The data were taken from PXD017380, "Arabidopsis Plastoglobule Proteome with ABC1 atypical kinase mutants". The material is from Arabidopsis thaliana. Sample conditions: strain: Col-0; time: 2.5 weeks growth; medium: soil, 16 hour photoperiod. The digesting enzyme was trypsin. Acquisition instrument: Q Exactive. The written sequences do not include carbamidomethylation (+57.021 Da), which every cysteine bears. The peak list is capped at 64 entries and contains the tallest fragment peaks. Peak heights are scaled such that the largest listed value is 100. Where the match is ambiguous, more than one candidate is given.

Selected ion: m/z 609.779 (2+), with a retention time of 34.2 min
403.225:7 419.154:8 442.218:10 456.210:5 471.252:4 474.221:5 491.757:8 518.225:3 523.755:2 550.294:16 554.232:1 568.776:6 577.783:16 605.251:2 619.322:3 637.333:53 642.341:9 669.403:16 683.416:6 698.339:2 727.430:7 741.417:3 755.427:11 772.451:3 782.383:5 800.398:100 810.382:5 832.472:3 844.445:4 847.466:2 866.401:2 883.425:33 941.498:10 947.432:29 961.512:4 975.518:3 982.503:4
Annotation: y3 at 403.225, y4 at 550.294, y5 at 637.333, y6 at 800.398, y7 at 947.432, y7^2 at 474.221, y8^2 at 523.755, y5-H2O at 619.322, y6-H2O at 782.383, y7-CH4SO^2 at 442.218, y8-CH4SO at 982.503, y8-CH4SO^2 at 491.757, b5-CH4SO at 518.225, prec-CH4SO^2 at 577.783
Best candidate: GDVM(ox)YSFLDR, 99%
Mods: oxidation on M4
Molecular formula: C53H79N13O18S
Theoretical neutral mass: 1217.5387 Da
Intensity explained: 64%
Cleavages seen: 6 of 9
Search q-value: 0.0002
From protein: Large ribosomal subunit protein uL5c (RPL5, O04603)
Taxon: Arabidopsis thaliana
Measured neutral mass: 1217.543 Da
Order not fixed by the main ion series: G1-D2, L8-R10
Likely interfering peptide: RWADLIKPGSVDIEPK (3+), giving b5 at 642.341, b6 at 755.427, y8 at 844.445, y9 at 941.498